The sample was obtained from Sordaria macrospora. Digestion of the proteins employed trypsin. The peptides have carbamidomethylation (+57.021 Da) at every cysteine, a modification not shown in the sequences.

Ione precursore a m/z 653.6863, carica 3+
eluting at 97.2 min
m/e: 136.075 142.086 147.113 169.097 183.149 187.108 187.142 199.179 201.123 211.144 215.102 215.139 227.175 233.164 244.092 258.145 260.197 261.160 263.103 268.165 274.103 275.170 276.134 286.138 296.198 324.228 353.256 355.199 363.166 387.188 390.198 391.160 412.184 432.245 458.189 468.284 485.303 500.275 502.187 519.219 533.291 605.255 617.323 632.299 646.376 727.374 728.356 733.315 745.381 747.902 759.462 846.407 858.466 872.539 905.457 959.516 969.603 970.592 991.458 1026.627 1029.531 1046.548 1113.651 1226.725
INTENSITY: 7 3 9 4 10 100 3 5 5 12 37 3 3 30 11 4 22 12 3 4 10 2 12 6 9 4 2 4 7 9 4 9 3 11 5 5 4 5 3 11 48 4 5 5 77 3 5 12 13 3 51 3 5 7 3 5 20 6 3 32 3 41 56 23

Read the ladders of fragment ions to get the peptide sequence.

The 3+ precursor at m/z 653.6863 corresponds to a neutral mass of 1958.037 Da.

Stepping through the y ions from the C-terminus, beginning from water plus a proton (19.018):
y1 147.113: +128.095 = K
y2 260.197: +113.084 = L/I
y4 432.245: +172.048 = possibly D + G
y5 533.291: +101.046 = T
y6 646.376: +113.085 = L/I
y7 759.462: +113.086 = L/I
y8 872.539: +113.077 = L/I
y9 969.603: +97.064 = P
y10 1026.627: +57.024 = G
y11 1113.651: +87.024 = S
y12 1226.725: +113.074 = L/I
What is left from the last y ion to MH+: 732.32 = a stretch that the mass alone does not identify

b ladder as read from the N-terminus, with a proton (1.007) as the base:
b2 215.102: +214.095 = possibly D + V
b3 286.138: +71.036 = A
b5 458.189: +172.051 = possibly D + G
b6 605.255: +147.066 = F
b7 733.315: +128.060 = Q
b8 846.407: +113.092 = L/I

These singly charged ions give only part of the sequence: (214.095 Da)A(172.051 Da)FQLSGPLLLT(172.048 Da)LK. L stands for leucine or isoleucine, which have the same mass.

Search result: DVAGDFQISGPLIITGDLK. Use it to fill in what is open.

The gap of 214.095 is DV, calculated 214.095.
The gap of 172.051 is GD, calculated 172.048.
The gap of 172.048 is GD, calculated 172.048.
Calculated mass 1958.036 Da; observed 1958.037 Da.

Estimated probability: 99%
Assigned peaks:
147.113 y1
260.197 y2
432.245 y4
533.291 y5
646.376 y6
759.462 y7
872.539 y8
969.603 y9
485.303 y9²⁺
1026.627 y10
1113.651 y11
1226.725 y12
215.102 b2
286.138 b3
458.189 b5
605.255 b6
733.315 b7
846.407 b8
187.108 a2
258.145 a3
183.149 PL-CO internal
187.142 IT-CO internal
199.179 LI-CO internal
201.123 IS internal
211.144 PL internal
215.139 IT internal
227.175 LI internal
244.092 AGD internal
263.103 DF internal
268.165 GPL internal
274.103 TGD internal
276.134 FQ internal
324.228 PLI internal
355.199 ISGP internal
387.188 ITGD internal
391.160 DFQ internal